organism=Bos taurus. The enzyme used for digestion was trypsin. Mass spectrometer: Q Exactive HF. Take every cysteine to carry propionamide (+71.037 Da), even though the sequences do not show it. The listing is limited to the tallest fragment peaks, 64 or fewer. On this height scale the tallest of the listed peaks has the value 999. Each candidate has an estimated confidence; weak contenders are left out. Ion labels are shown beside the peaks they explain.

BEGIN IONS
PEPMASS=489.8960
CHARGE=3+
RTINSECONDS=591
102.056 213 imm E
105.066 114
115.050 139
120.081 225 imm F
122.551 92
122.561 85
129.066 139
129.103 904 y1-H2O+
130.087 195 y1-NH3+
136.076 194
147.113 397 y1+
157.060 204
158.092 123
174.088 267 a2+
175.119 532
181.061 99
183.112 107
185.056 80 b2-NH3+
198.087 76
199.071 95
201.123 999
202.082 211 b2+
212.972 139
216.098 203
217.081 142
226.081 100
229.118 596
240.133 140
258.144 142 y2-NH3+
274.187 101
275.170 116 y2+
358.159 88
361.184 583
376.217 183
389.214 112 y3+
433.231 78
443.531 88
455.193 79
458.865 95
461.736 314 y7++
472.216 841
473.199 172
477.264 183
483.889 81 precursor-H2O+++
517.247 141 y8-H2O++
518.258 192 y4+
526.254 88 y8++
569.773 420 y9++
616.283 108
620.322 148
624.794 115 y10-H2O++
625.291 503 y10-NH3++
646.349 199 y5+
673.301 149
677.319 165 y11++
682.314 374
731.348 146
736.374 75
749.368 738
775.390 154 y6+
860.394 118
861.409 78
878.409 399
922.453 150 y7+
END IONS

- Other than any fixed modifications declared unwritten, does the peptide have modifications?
  No, there is none to report.

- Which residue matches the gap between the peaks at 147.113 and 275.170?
  The separation is 128.057, consistent with glutamine (Q) at residue mass 128.059.

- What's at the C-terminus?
  That is lysine (K).

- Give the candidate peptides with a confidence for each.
  NSQSEFEKENQK
Chance of being right: 99%

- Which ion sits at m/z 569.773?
  What appears at m/z 569.773 is y9++, namely the last 9 residues (SEFEKENQK), charge 2+.

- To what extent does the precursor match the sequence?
  Calculation gives m/z 489.8952, hence an error of +1.6 ppm.

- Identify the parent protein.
  Early endosome antigen 1 (EEA1, A0AAA9T7M1), residues 926 to 937.